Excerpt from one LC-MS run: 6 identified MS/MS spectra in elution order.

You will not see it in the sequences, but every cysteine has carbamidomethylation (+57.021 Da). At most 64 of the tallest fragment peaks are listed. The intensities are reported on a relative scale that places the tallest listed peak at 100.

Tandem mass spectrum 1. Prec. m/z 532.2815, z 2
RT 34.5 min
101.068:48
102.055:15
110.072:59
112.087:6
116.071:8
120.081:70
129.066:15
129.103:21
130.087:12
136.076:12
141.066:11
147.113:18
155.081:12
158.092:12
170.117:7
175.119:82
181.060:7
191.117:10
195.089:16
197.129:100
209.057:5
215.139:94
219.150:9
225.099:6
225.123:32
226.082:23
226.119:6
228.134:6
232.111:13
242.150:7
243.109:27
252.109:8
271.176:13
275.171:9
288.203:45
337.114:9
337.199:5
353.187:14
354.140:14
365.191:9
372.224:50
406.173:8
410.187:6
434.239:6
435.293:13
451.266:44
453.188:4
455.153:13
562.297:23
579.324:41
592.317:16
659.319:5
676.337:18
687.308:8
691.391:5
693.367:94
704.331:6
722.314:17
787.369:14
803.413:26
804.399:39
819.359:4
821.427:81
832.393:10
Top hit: ELQNQYLR, probability 99%
Formula: C46H74N14O15
Error: +2.5 ppm
Bond coverage: 6 of 7
Interpreted peaks:
175.119 y1
288.203 y2
451.266 y3
579.324 y4
693.367 y5
821.427 y6
158.092 y1-NH3
271.176 y2-NH3
434.239 y3-NH3
562.297 y4-NH3
676.337 y5-NH3
804.399 y6-NH3
225.123 b2-H2O
102.055 a1
215.139 a2
242.150 internal LQ
243.109 internal QN
406.173 internal NQY
112.087 R-NH3 immonium
136.076 Y immonium
Looks chimeric with: HGGLLNVPGAK, charge 2, m/z 531.81; its peaks: y1 147.113, b2 195.089, b3 252.109, y3 275.171, b4 365.191, y4 372.224, b6 592.317, b7 691.391

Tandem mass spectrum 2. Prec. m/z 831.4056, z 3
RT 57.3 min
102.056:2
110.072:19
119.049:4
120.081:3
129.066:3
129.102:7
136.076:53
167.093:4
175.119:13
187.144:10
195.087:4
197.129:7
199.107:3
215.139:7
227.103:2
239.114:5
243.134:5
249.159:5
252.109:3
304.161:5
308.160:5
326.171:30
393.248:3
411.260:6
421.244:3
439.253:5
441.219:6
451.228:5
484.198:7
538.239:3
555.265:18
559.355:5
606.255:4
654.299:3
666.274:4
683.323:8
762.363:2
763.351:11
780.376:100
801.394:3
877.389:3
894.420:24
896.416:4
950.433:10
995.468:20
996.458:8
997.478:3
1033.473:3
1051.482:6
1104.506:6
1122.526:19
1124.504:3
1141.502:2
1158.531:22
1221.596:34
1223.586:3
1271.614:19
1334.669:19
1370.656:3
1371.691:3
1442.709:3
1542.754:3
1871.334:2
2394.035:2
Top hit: [Gln->pyro-Glu]-QITLEGMGHTAVLYTNPQNHER, probability 99%
Formula: C107H166N32O35S
Error: +1.4 ppm
Bond coverage: 15 of 21
Interpreted peaks:
175.119 y1
304.161 y2
441.219 y3
555.265 y4
683.323 y5
780.376 y6
894.420 y7
995.468 y8
1158.531 y9
1271.614 y10
1542.754 y13
326.171 b3
439.253 b4
950.433 b9
1051.482 b10
1122.526 b11
1221.596 b12
1334.669 b13
538.239 y4-NH3
762.363 y6-H2O
763.351 y6-NH3
877.389 y7-NH3
1141.502 y9-NH3
308.160 b3-H2O
421.244 b4-H2O
1033.473 b10-H2O
1104.506 b11-H2O
197.129 a2
411.260 a4
167.093 internal GH-CO
187.144 internal IT-CO
195.087 internal GH
215.139 internal IT
239.114 internal HT
243.134 internal LE
252.109 internal NH
102.056 E immonium
110.072 H immonium
136.076 Y immonium

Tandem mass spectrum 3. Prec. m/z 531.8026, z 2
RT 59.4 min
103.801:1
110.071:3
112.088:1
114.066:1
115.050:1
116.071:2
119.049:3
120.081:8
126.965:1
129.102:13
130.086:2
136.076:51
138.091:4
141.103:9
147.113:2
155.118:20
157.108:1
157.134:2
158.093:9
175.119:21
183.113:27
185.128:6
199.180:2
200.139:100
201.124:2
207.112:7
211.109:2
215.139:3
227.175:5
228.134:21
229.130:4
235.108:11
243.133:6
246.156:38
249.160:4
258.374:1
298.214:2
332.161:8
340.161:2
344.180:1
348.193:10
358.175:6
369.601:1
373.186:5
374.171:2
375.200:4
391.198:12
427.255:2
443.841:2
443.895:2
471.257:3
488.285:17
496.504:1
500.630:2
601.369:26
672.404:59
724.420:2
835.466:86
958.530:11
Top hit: NLYALLEAR, probability 99%
Formula: C48H79N13O14
Error: +3.5 ppm
Bond coverage: 7 of 8
Interpreted peaks:
175.119 y1
246.156 y2
375.200 y3
488.285 y4
601.369 y5
672.404 y6
835.466 y7
228.134 b2
391.198 b3
157.108 y1-H2O
158.093 y1-NH3
229.130 y2-NH3
358.175 y3-NH3
471.257 y4-NH3
211.109 b2-NH3
373.186 b3-H2O
374.171 b3-NH3
200.139 a2
157.134 internal AL-CO
185.128 internal AL
199.180 internal LL-CO
207.112 internal YA-CO
215.139 internal LE-CO
227.175 internal LL
235.108 internal YA
243.133 internal LE
298.214 internal ALL
348.193 internal LYA
427.255 internal ALLE
112.088 R-NH3 immonium
136.076 Y immonium

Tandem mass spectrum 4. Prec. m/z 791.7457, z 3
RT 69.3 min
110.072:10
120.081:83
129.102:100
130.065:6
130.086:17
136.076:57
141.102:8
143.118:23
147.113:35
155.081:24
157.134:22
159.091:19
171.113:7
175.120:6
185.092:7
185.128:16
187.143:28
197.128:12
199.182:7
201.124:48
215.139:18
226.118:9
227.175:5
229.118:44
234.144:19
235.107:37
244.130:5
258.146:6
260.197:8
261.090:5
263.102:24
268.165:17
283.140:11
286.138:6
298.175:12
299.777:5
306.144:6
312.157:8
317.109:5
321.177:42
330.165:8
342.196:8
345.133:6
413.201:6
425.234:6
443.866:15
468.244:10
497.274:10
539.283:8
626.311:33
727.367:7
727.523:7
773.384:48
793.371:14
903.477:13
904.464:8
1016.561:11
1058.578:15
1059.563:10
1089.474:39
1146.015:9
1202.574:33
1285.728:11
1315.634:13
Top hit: LDITTLGDKTILSNDFSAFSSK, probability 99%
Formula: C105H169N25O37
Error: +1.7 ppm
Bond coverage: 12 of 21
Interpreted peaks:
147.113 y1
234.144 y2
321.177 y3
468.244 y4
539.283 y5
626.311 y6
773.384 y7
1089.474 y10
1202.574 y11
1315.634 y12
229.118 b2
342.196 b3
1058.578 b10
129.102 y1-H2O
130.086 y1-NH3
425.234 b4-H2O
201.124 a2
143.118 internal LG-CO
171.113 internal LG
187.143 internal IT-CO
197.128 internal IT-H2O
199.182 internal IL-CO
215.139 internal IT
227.175 internal IL
235.107 internal FS
244.130 internal DK
263.102 internal DF
286.138 internal LGD
306.144 internal FSA
312.157 internal DIT-H2O
317.109 internal SND
330.165 internal DIT
120.081 F immonium

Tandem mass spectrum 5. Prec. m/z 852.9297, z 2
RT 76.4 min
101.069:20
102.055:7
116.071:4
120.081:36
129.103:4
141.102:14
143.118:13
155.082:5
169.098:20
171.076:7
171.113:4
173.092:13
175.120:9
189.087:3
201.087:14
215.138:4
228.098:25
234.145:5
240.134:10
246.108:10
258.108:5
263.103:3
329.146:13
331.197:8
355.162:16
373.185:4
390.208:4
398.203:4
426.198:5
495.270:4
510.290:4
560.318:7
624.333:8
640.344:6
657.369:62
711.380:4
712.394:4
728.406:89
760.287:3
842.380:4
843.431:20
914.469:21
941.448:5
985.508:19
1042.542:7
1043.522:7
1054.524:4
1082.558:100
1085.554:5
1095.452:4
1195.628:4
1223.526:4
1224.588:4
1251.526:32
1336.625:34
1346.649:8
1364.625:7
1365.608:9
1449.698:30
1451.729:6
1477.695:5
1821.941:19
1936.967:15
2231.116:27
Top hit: STGIFDAEFLNYLSK, probability 90%
Formula: C79H117N17O25
Error: +2.5 ppm
Bond coverage: 6 of 14
Interpreted peaks:
234.145 y2
510.290 y4
624.333 y5
1346.649 y11
189.087 b2
246.108 b3
129.103 y1-H2O
171.076 b2-H2O
228.098 b3-H2O
102.055 E immonium
120.081 F immonium

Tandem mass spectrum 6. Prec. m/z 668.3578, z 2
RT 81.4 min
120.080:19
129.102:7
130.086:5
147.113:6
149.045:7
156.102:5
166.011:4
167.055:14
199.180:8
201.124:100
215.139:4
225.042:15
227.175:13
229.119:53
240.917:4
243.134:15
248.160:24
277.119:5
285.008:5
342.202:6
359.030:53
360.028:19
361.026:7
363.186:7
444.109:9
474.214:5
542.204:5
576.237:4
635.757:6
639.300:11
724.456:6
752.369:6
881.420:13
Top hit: DILLEIFEDTK, probability 99%
Formula: C61H98N12O21
Error: +3.1 ppm
Bond coverage: 8 of 10
Interpreted peaks:
147.113 y1
248.160 y2
363.186 y3
639.300 y5
752.369 y6
881.420 y7
229.119 b2
342.202 b3
129.102 y1-H2O
130.086 y1-NH3
474.214 y4-H2O
201.124 a2
199.180 internal IL-CO
215.139 internal LE-CO
227.175 internal IL
243.134 internal LE
277.119 internal FE
120.080 F immonium

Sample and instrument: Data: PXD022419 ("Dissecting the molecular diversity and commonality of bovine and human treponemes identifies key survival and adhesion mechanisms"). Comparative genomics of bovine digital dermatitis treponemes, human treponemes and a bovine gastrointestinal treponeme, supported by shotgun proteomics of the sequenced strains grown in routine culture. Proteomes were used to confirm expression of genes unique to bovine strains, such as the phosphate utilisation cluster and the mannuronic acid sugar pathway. The sample: material: cell pellet. Enzyme: trypsin. Spectrometer: Q Exactive.